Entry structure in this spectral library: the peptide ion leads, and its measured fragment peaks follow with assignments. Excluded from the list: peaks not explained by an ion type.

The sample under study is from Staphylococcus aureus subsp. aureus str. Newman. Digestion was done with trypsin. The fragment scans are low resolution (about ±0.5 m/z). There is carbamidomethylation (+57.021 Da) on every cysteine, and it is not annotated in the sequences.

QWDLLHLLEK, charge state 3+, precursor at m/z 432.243
147.1	5	y_1
276.2	3	y_2
287.2	3	a_2
297.2	4	b_2-H2O
298.1	15	b_2-NH3
320.2	47	y_5^2
376.8	64	y_6^2
388.3	55	b_6-H2O^2
413.2	16	b_3-NH3
426.3	95	parent-H2O^3
444.8	18	b_7-H2O^2
490.9	89	y_8^2
501.4	10	b_8-H2O^2
502.4	30	y_4
503.3	3	y_4 M+1
525.3	10	b_4-H2O
565.9	90	b_9-H2O^2
574.9	22	b_9^2 or y_9-H2O^2
584.0	8	y_9^2
621.4	3	y_5-H2O
638.4	23	b_5-H2O
639.4	100	y_5
640.6	5	y_5 M+1
752.6	2	y_6
775.4	3	b_6-H2O
776.4	1	b_6-H2O M+1
Estimated confidence: 99%

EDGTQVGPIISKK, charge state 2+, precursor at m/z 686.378
362.3	4	y_3
385.2	2	b_4-H2O
475.4	3	y_4
513.2	5	b_5-H2O
564.4	39	y_11^2
612.2	6	b_6-H2O
668.4	20	y_6-NH3
677.3	100	parent-H2O^2
742.5	32	y_7
743.6	3	y_7 M+1
841.6	15	y_8
842.7	2	y_8 M+1
952.7	2	y_9-NH3
969.6	3	y_9
1010.6	2	b_10
Estimated confidence: 99%

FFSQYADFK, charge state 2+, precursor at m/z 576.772
267.1	25	a_2
294.2	14	y_2
295.1	16	b_2
382.2	3	b_3
409.2	6	y_3
420.8	6	y_7-H2O^2
463.2	4	y_4-NH3
480.3	6	y_4
510.4	3	b_4
567.8	51	parent-H2O^2
643.4	14	y_5
673.4	4	b_5
744.4	3	b_6
771.4	8	y_6
772.3	1	y_6 M+1
840.4	9	y_7-H2O
841.5	9	y_7-NH3 or b_7-H2O
858.5	100	y_7
859.5	15	b_7
1005.6	4	y_8
1006.5	2	b_8
Estimated confidence: 99%

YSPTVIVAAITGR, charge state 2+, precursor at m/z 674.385
223.1	4	a_2
232.2	2	y_2
251.1	3	b_2
333.2	5	y_3
446.3	13	y_4
449.1	4	b_4
517.3	16	y_5
530.3	12	b_5-H2O
548.3	9	b_5
549.3	67	y_11^2
661.4	11	b_6
665.1	100	parent-H2O^2
687.4	13	y_7
742.4	8	b_7-H2O
760.5	8	b_7
800.5	37	y_8
831.3	17	b_8
899.6	11	y_9
902.5	8	b_9
1015.7	6	b_10
1097.8	8	y_11
1116.6	5	b_11
1173.7	3	b_12
Estimated confidence: 99%

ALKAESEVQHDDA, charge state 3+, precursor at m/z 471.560
185.2	7	b_2
187.2	5	y_2-H2O
342.6	20	y_6^2
365.2	18	b_7^2
513.5	6	b_5
567.4	13	y_5-H2O
585.3	36	y_5
604.9	12	b_11^2
614.7	46	y_11^2
653.6	9	b_12-H2O^2
662.4	100	b_12^2
684.4	26	y_6
729.5	29	b_7
730.5	6	b_7 M+1
828.6	3	b_8
Estimated confidence: 99%